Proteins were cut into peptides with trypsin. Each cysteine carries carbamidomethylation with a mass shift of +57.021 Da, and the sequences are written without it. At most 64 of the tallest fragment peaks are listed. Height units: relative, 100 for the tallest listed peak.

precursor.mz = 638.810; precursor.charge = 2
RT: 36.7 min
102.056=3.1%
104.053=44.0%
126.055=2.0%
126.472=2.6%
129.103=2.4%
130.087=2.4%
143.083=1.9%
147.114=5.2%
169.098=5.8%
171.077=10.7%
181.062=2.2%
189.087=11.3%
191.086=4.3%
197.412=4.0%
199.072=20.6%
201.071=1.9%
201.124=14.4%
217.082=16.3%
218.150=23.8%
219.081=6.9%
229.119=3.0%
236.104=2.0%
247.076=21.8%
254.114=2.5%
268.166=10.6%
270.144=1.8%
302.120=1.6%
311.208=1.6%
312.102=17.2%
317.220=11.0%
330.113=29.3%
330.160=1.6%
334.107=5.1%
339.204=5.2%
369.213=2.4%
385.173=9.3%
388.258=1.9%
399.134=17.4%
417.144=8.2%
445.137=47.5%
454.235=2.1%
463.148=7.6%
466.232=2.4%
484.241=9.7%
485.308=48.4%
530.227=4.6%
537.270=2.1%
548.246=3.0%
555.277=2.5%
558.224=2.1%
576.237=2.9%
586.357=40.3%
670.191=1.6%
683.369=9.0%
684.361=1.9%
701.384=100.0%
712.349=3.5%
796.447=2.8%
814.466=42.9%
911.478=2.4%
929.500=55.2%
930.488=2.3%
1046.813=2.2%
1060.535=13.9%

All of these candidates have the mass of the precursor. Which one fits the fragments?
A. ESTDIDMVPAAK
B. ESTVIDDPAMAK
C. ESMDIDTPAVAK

C.

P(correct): 0.99
Peak identities:
y1: 147.11
y2: 218.15
y3: 317.22
y4: 388.26
y5: 485.31
y6: 586.36
y7: 701.38
y8: 814.47
y9: 929.50
y10: 1060.54
b2: 217.08
b4: 463.15
b5: 576.24
y1-18: 129.10
y1-17: 130.09
y2-17: 201.12
y7-18: 683.37
y7-17: 684.36
y8-18: 796.45
y9-18: 911.48
b2-18: 199.07
b3-18: 330.11
b4-18: 445.14
b5-18: 558.22
a1: 102.06
a2: 189.09
int(PA): 169.10
int(SM-28): 191.09
int(SM-18): 201.07
int(SM): 219.08
int(DI): 229.12
int(MD): 247.08
int(PAV): 268.17
int(TPA): 270.14
int(SMD): 334.11
int(PAVA): 339.20
int(TPAV): 369.21
int(DTPA): 385.17
Imm-M: 104.05